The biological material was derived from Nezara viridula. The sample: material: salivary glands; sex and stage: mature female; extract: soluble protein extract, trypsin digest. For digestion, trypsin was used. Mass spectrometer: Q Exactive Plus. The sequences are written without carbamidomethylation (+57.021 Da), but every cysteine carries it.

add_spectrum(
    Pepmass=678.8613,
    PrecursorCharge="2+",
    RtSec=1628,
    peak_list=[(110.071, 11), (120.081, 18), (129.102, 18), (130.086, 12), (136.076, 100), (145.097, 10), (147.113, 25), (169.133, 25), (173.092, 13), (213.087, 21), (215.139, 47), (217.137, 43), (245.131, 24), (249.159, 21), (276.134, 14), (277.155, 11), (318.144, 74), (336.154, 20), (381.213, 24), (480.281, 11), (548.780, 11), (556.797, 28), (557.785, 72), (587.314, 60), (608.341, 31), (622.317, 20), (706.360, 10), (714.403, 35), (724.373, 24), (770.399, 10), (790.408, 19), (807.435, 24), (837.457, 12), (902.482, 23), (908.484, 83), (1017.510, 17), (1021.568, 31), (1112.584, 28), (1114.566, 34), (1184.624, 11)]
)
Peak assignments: 147.113 = y(1), 587.314 = y(5), 724.373 = y(6), 837.457 = y(7), 1112.584 = y(9), 556.797 = y(9)(2+), 622.317 = y(10)(2+), 245.131 = b(2), 770.399 = b(6), 129.102 = y(1)-H2O, 130.086 = y(1)-NH3, 706.360 = y(6)-H2O, 217.137 = a(2), 110.071 = immonium H, 120.081 = immonium F
Best candidate: IMFQLHPNTQK
Confidence in the match: secure, 99%
Modifications: none | Elemental formula: C61H97N17O16S | Error: +4.5 ppm | Bonds covered: 6 of 10 | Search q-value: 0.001 | Organism: Nezara viridula